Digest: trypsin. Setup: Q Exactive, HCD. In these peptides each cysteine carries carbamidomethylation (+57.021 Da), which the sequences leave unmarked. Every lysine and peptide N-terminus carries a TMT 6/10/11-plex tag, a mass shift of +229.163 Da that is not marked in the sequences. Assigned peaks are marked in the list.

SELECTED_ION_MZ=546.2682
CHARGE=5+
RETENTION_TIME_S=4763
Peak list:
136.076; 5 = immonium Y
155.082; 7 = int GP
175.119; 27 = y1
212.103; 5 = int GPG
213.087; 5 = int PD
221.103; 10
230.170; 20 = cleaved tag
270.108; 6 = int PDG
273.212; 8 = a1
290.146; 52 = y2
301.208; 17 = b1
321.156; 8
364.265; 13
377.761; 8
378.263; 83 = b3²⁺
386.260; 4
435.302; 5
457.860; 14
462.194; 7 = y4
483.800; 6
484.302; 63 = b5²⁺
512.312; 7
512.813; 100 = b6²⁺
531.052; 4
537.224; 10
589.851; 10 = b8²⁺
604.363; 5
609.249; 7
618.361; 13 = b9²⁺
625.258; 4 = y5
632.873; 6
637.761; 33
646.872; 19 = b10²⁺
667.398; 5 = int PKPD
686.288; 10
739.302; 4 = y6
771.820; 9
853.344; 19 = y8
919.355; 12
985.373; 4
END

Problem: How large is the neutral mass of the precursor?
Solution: 2726.305 Da, i.e. (m/z − 1.00728) × 5.

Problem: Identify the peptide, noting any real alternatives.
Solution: APKPDGPGGGPGGSHM[Oxidation]GGNYGDDR 90%

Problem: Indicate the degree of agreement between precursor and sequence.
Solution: The calculated m/z is 546.2647, so the error is +6.4 ppm.

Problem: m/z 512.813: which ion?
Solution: Identity of m/z 512.813: b6²⁺ - the first 6 residues (APKPDG), charge 2+.